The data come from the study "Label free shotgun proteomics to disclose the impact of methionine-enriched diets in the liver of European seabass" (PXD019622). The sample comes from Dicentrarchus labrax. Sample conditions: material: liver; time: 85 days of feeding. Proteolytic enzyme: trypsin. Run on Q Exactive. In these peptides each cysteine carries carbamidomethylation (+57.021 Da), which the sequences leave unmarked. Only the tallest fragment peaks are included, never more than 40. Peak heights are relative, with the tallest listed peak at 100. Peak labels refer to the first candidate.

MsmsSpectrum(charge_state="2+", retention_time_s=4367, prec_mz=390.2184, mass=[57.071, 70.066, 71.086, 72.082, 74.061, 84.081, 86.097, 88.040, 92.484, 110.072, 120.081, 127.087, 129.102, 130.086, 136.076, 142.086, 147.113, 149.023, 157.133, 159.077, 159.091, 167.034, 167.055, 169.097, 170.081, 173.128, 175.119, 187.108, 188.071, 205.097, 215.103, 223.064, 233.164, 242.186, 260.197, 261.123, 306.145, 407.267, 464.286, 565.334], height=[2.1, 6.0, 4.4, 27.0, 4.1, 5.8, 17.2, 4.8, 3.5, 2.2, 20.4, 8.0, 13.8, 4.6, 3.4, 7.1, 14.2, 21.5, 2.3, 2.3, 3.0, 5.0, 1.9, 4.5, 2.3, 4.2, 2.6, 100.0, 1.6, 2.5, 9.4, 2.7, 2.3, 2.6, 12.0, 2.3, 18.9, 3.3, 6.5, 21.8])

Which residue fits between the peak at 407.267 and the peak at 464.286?
The observed gap, 57.019, agrees with the residue mass of glycine (G), 57.021.

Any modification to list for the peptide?
Negative.

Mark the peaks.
{"imm V": 72.082, "imm T": 74.061, "imm K-NH3": 84.081, "imm L/I": 86.097, "a1+": 88.040, "imm F": 120.081, "y1-H2O+": 129.102, "y1-NH3+": 130.086, "y1+": 147.113, "internal TG": 159.077, "a2+": 187.108, "internal GF": 205.097, "b2+": 215.103, "y2-H2O+": 242.186, "y2+": 260.197, "internal TGF": 306.145, "y3+": 407.267, "y4+": 464.286, "y5+": 565.334}

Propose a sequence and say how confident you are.
DVTGFLK
Est. probability: 0.98
Alternatives: none found

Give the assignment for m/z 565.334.
That's y5+ at m/z 565.334, in other words the last 5 residues (TGFLK), charge 1+.

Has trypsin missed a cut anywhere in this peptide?
It has none.

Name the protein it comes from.
26S proteasome non-ATPase regulatory subunit 13 (psmd13, A0A8C4I254), residues 3 to 9.

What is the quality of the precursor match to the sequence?
Calculated m/z 390.2185 implies an error of -0.3 ppm.